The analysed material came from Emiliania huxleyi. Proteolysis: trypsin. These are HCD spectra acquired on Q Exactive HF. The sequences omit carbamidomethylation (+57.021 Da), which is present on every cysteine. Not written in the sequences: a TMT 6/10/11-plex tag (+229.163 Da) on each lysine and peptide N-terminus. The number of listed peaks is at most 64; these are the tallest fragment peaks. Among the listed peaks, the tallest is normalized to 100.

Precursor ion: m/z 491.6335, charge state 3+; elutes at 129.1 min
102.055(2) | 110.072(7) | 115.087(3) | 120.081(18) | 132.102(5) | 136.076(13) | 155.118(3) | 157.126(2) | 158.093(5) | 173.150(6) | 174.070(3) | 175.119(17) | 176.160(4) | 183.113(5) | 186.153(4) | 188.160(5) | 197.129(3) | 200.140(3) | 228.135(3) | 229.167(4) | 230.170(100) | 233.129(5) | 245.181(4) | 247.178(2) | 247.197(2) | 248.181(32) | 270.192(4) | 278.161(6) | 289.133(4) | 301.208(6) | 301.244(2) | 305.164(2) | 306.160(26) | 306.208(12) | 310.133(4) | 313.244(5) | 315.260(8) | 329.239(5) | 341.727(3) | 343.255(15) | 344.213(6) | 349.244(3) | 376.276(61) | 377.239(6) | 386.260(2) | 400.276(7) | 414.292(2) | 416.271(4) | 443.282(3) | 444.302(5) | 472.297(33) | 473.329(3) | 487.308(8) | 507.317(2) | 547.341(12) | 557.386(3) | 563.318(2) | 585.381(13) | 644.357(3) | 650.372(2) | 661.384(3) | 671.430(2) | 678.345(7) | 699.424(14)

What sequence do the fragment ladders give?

The precursor, m/z 491.6335 with charge state 3+, has neutral mass 1471.879 Da.

y fragments, read from the C-terminus, starting with one water and one proton (19.018):
y1 376.276: +357.258 = K(+229.16)
y3 547.341: +171.065 = tentatively G + N, order unknown
y4 661.384: +114.043 = N
Intact peptide (MH+) less the final y ion: 811.50 = a gap of unknown composition

From the N-terminus, the b series, with one proton (1.007) as its origin:
b1 343.255: +342.248 = L/I with the terminal +229.16
b2 472.297: +129.042 = E
b3 585.381: +113.084 = L/I
b4 699.424: +114.043 = N

From b 699.424, y 661.384 and the neutral mass: 113.09 = L/I

Putting the steps together: LELNLN<gap 171.065>K. This is not a full sequence. Each L may be isoleucine.

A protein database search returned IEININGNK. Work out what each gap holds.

171.065 Da is GN, whose residues add up to 171.064.
Peptide mass: 1471.876 Da (calculated).

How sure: confident, 99%
Ions assigned: cleaved tag 230.170 | y1 376.276 | b2 472.297 | b1 343.255 | b4 699.424 | b3 585.381 | y3 547.341 | a1 315.260 | a2 444.302 | y4-NH3 644.357 | y4 661.384 | a3 557.386 | a4 671.430 | immonium E 102.055